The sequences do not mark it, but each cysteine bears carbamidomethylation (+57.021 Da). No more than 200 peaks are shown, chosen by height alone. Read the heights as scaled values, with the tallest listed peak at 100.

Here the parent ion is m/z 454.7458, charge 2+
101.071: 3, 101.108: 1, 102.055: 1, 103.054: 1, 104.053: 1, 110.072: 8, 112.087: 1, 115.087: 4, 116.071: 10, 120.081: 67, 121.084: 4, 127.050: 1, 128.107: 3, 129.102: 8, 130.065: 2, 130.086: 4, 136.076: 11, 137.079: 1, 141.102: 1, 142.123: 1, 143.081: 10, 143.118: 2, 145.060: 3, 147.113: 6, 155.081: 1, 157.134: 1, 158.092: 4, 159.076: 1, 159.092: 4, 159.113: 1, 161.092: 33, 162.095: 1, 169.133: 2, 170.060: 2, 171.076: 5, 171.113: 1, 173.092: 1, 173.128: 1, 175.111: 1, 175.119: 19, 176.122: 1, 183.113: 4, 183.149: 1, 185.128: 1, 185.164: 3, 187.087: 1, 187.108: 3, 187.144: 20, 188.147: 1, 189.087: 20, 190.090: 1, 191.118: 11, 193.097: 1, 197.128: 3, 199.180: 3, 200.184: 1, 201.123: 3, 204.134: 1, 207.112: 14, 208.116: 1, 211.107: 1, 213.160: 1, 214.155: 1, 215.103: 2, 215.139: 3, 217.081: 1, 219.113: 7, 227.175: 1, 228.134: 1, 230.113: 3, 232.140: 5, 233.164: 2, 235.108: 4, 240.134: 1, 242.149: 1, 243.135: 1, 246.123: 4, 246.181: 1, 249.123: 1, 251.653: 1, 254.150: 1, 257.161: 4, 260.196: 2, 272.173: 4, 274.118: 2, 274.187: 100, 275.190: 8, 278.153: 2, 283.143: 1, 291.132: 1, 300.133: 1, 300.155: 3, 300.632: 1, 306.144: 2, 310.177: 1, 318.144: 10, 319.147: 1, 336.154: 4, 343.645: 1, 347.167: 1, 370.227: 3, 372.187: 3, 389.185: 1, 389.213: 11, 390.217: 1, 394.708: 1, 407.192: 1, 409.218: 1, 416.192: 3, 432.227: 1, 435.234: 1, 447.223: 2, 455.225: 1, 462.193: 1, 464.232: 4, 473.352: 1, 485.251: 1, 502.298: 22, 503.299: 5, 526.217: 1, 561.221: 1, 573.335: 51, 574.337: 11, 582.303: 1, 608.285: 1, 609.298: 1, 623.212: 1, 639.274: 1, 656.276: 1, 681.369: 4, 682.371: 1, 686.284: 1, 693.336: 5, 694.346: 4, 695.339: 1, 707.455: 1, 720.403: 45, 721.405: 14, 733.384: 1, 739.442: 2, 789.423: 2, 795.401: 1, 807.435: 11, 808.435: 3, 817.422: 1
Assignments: y1 175.119, y2 274.187, y3 389.213, y4 502.298, y4++ 251.653, y5 573.335, y6 720.403, y7 807.435, b2 189.087, b3 336.154, b4 407.192, y1-NH3 158.092, y2-NH3 257.161, y3-NH3 372.187, y7-H2O 789.423, b2-H2O 171.076, b3-H2O 318.144, b4-H2O 389.185, a2 161.092, internal-AI-CO 157.134, internal-AI 185.128, internal-DV-CO 187.108, internal-FA-CO 191.118, internal-SF-CO 207.112, internal-DV 215.103, internal-FA 219.113, internal-SF 235.108, internal-AID 300.155, internal-SFA 306.144, internal-FAID 447.223, immonium R-NH3 112.087, immonium F 120.081, immonium F isotope 121.084, a2 isotope 162.095, y1 isotope 176.122, b2 isotope 190.090, internal-SF-CO isotope 208.116, y2 isotope 275.190, b3-H2O isotope 319.147, y3 isotope 390.217, y4 isotope 503.299, y5 isotope 574.337, y6 isotope 721.405, y7 isotope 808.435
Potential peptides:
* TSFAIDVR (0.99)
Modified residues: none; Molecular formula: C40H65N11O13; Calculated mass: 907.4763 Da; Explained intensity: 70%; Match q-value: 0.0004; Measured neutral mass: 907.477 Da; Order taken from the database: none

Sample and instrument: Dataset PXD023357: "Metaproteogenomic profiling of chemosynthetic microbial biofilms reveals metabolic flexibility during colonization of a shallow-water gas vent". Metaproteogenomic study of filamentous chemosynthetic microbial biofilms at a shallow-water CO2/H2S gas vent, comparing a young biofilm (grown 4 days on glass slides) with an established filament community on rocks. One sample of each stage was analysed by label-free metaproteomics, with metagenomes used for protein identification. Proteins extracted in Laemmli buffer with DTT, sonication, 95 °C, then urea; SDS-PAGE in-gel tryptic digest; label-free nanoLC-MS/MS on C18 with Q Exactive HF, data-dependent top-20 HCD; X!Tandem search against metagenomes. Sample details: organism: microbial mat metagenome (Epsilon- and Gammaproteobacteria); material: filamentous microbial biofilm; setting: shallow-water marine gas vent, about 3 m depth; extract: total protein, Laemmli buffer and urea, in-gel trypsin digest; method: label-free nanoLC-MS/MS, C18, Q Exactive HF, data-dependent acquisition. Peptides were generated by digestion with trypsin.